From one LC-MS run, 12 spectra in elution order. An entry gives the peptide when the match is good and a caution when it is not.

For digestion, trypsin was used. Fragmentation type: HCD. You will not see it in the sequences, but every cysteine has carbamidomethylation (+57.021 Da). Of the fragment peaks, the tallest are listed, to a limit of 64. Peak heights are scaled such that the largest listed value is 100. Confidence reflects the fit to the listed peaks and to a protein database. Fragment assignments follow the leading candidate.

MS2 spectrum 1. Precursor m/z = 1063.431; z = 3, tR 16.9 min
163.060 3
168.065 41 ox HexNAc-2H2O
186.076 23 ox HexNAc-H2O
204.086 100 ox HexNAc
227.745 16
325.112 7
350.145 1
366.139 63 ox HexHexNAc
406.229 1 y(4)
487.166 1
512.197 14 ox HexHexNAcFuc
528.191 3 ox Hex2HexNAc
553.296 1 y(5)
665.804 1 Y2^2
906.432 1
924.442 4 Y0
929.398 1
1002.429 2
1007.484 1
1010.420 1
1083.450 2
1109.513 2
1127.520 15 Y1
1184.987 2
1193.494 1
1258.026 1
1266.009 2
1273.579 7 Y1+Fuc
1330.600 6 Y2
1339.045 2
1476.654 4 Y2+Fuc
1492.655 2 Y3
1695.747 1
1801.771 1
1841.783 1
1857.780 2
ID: EQNFTSAK with an N-glycan of about 2264 Da, composition not settled
Estimated probability: 0.90
Precursor neutral mass: 3187.271 Da

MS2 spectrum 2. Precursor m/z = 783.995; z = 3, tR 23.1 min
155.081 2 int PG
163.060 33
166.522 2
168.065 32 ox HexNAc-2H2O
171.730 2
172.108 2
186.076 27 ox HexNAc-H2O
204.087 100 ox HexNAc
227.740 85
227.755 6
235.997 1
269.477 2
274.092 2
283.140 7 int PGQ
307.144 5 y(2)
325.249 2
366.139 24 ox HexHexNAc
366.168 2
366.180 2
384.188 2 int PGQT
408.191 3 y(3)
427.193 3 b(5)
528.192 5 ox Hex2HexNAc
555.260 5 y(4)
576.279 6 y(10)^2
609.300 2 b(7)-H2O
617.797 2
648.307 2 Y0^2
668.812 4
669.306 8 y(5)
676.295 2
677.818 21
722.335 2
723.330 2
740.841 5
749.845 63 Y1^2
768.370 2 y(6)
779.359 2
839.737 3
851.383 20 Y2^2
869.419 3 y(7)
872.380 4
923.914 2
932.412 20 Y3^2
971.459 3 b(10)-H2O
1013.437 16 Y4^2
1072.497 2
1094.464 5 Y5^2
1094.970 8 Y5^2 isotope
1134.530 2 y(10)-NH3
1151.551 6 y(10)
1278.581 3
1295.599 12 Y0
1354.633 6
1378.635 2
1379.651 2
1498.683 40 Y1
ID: GSPGQTVN(+1054.37)FTCK
Estimated probability: 0.90
Precursor neutral mass: 2348.963 Da

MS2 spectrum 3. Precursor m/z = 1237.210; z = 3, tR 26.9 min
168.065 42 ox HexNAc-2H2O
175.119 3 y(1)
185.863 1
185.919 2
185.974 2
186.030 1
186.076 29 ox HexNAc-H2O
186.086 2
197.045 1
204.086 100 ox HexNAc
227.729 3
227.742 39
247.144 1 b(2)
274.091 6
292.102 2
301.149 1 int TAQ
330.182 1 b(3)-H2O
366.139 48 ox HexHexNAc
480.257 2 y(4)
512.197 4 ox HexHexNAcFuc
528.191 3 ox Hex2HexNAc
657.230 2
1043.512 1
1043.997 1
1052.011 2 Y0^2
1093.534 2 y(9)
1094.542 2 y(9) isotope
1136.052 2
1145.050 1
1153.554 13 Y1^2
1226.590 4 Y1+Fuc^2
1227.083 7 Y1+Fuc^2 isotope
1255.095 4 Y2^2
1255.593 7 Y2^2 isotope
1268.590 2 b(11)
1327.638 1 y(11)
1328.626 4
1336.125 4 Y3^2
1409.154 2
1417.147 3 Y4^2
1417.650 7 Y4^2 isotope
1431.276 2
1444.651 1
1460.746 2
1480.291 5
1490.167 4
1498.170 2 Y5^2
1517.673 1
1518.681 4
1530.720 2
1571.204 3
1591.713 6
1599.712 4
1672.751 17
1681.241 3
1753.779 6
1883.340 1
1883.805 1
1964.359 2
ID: VFTAQTQPHEEQLNGTFR carrying about 1607 Da of N-glycan of unsettled composition
Estimated probability: 0.90
Precursor neutral mass: 3708.608 Da

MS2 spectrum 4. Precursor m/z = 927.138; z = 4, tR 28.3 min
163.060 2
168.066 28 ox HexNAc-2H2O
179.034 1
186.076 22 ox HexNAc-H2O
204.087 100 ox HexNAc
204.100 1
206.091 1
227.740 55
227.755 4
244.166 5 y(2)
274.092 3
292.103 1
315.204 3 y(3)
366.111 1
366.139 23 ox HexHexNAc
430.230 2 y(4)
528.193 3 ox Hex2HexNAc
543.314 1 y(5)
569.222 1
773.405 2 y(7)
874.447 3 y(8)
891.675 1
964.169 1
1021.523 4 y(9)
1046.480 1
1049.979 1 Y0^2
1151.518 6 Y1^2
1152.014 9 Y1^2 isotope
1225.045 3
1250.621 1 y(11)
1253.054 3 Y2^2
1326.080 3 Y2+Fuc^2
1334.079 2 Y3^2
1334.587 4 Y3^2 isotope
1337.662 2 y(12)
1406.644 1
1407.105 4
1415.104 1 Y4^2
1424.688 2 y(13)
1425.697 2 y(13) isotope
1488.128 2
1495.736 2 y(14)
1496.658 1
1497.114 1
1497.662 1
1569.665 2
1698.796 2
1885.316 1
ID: GTNESDASSTQFTTEIDAPK plus an N-glycan near 1607 Da; its composition is open
Estimated probability: 0.90
Precursor neutral mass: 3704.523 Da

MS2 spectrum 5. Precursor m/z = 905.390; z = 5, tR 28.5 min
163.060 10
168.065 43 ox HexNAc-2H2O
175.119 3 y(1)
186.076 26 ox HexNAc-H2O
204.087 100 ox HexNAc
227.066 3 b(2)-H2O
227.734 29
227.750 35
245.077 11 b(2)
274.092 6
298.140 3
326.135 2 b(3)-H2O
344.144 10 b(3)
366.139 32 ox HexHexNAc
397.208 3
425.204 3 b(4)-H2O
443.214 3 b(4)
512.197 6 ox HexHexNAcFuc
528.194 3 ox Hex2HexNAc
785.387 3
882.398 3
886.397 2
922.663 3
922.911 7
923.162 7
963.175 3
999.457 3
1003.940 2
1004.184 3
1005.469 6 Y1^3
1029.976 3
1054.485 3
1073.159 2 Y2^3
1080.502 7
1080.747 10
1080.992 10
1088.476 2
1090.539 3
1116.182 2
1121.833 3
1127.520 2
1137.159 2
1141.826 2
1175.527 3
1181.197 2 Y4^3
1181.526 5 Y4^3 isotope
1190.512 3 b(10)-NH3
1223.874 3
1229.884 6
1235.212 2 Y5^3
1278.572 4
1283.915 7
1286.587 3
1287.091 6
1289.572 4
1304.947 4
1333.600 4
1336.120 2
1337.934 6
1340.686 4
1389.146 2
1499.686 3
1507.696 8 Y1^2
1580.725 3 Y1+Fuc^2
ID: EDVVFTCQVEHDSQPAITENHTVR with an N-glycan of about 1712 Da, composition not settled
Estimated probability: 0.90
Precursor neutral mass: 4521.914 Da

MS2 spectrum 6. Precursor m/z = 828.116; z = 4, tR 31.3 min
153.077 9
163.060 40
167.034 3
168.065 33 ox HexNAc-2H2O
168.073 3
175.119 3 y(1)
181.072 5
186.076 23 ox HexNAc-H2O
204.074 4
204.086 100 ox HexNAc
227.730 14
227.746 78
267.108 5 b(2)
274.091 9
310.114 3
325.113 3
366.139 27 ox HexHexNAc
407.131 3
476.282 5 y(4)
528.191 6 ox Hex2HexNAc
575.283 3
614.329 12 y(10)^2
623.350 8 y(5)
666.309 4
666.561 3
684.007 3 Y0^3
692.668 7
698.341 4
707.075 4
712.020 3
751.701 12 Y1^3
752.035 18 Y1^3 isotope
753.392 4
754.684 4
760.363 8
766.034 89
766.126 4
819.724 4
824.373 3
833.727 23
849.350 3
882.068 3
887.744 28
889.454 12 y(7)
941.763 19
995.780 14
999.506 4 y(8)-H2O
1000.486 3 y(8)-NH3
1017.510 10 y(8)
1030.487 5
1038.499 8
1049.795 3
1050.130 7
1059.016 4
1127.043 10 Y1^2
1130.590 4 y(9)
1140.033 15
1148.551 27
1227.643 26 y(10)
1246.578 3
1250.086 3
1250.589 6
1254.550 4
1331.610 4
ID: HENNTNLPIQHEFSLTR, glycosylated (about 1257 Da of glycan, composition uncertain), taking the precursor as the M+2 isotope peak
Estimated probability: 0.90
Precursor neutral mass: 3308.435 Da

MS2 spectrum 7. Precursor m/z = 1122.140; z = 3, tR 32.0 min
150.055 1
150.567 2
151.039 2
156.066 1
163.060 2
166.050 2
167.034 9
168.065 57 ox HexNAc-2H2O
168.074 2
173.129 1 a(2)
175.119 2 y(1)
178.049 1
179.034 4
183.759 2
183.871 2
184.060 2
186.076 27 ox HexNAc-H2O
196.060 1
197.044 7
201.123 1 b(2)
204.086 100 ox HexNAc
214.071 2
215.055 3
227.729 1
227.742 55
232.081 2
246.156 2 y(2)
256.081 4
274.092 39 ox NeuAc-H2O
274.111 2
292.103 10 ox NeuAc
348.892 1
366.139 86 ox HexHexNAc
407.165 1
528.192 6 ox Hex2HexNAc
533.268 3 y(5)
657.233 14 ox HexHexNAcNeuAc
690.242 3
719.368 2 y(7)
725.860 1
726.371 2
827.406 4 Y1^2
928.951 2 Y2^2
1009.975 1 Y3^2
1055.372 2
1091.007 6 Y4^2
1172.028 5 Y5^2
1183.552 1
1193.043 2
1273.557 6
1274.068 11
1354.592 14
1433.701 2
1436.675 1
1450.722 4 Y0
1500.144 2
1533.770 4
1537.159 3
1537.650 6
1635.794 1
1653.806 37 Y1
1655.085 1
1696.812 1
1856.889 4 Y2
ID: SLGNVN(+1913.68)FSVSAEAR
Estimated probability: 0.90
Precursor neutral mass: 3363.398 Da

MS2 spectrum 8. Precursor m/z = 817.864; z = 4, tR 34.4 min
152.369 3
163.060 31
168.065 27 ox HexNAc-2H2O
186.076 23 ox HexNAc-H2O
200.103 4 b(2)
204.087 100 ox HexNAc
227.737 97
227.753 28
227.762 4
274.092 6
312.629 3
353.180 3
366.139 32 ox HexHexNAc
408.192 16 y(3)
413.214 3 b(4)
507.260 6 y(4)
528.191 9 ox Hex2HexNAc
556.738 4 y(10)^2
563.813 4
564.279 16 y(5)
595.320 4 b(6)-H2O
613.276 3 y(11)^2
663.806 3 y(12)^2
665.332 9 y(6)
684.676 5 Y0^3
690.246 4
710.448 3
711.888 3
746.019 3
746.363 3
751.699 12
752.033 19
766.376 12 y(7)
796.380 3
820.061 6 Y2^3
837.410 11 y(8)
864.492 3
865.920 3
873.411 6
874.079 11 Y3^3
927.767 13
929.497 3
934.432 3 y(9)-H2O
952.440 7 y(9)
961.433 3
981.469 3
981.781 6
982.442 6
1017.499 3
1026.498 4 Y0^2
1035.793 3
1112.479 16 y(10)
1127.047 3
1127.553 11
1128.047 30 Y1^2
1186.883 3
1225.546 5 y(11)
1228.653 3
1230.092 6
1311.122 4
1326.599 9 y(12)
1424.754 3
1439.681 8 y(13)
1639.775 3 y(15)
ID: AQN(+1216.42)VSILTLCDATTGVCTK
Estimated probability: 0.90
Precursor neutral mass: 3267.427 Da

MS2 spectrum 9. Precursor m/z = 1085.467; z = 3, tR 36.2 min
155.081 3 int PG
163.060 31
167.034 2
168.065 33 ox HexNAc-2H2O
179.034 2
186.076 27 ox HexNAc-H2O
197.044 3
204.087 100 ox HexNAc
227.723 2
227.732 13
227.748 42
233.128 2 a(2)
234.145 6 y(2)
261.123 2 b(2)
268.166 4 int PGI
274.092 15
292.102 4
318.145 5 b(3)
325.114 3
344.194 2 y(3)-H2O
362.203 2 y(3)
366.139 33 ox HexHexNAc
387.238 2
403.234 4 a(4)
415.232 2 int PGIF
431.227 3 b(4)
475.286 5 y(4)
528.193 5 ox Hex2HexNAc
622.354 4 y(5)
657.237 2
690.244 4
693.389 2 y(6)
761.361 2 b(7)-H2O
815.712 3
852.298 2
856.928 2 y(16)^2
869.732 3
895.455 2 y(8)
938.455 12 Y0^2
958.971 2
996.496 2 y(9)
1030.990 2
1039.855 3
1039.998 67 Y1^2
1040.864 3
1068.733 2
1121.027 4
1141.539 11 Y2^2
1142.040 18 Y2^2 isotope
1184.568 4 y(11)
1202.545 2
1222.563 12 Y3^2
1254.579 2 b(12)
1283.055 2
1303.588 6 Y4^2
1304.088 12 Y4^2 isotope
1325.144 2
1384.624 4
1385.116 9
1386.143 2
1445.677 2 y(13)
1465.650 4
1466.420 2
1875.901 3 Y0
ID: YPGIFNSTTSDAFLQSK, glycosylated (about 1378 Da of glycan, composition uncertain)
Estimated probability: 0.90
Precursor neutral mass: 3253.379 Da

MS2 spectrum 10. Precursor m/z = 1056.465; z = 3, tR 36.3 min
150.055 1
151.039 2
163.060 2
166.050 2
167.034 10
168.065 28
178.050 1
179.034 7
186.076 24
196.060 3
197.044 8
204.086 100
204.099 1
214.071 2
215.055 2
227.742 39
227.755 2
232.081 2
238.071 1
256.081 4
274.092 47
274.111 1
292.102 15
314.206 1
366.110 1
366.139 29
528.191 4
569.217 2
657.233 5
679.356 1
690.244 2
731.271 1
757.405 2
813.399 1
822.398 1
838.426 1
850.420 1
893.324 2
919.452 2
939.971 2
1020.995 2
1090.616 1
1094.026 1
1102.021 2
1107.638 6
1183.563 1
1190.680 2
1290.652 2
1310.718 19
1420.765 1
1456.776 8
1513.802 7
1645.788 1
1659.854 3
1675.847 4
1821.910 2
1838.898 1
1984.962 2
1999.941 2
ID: none found
Precursor neutral mass: 3166.373 Da

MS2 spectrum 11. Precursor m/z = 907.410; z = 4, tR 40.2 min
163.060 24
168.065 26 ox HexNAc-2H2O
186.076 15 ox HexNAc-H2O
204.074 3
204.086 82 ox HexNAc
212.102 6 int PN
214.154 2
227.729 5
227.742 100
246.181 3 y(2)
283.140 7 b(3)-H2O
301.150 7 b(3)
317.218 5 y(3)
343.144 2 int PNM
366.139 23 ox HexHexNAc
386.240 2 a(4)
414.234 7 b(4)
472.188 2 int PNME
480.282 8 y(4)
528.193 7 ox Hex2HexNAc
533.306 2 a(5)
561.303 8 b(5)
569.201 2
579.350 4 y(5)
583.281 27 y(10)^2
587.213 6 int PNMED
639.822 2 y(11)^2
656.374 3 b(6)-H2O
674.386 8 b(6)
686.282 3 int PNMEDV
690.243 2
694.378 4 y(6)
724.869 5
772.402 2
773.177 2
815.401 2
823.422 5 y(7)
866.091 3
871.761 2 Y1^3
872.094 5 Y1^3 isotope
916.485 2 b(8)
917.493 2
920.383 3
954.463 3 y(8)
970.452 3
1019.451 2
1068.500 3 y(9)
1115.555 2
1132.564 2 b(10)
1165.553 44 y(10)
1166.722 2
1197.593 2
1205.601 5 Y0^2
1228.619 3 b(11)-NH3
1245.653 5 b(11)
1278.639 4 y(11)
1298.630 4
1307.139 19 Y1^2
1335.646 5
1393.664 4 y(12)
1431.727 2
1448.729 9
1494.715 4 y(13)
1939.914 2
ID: ATQLFIN(+1216.42)QTDIPNMEDVYAVK
Estimated probability: 0.90
Precursor neutral mass: 3625.611 Da

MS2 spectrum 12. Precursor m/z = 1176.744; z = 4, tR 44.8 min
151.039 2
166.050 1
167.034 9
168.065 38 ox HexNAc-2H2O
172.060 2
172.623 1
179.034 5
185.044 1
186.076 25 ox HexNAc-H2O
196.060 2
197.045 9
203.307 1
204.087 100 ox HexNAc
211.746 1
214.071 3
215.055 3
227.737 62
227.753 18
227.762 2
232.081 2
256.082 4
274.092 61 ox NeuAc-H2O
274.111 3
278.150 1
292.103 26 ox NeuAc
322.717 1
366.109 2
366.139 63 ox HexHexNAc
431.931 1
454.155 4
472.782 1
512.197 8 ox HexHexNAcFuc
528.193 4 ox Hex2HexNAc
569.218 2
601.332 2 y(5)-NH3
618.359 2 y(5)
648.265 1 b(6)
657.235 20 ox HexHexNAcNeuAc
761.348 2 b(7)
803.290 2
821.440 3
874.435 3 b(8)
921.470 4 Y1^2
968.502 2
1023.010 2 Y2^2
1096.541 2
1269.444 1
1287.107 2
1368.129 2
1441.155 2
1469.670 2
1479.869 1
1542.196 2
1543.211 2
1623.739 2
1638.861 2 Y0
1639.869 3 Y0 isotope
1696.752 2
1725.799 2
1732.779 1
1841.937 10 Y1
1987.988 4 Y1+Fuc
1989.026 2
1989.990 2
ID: MTQESALIFPFLNK with an N-glycan of about 3065 Da, composition not settled
Estimated probability: 0.90
Precursor neutral mass: 4702.947 Da